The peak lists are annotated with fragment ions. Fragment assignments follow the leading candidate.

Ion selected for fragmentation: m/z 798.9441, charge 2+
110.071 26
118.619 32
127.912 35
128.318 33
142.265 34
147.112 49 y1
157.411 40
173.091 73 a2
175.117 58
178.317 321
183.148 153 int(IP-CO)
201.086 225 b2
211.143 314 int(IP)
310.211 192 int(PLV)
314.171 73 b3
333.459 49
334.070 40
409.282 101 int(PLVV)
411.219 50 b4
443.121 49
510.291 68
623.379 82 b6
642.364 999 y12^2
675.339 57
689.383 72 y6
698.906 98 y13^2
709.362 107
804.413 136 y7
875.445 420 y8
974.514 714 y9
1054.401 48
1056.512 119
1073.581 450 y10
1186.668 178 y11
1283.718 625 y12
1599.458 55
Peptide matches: {"AEIPLVVADNVESIK": "99%"}
Formula: C71H121N17O24; Theoretical neutral mass: 1595.8770 Da; Cleavages seen: 9 of 14; Termini: one end was not made by the enzyme; Order taken from the database: A1-E2, N10-I14

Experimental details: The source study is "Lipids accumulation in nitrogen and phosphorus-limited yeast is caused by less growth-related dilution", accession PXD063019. The study's record names Yarrowia lipolytica and Rhodotorula toruloides. Peptides were generated by digestion with trypsin. Fragmented by HCD.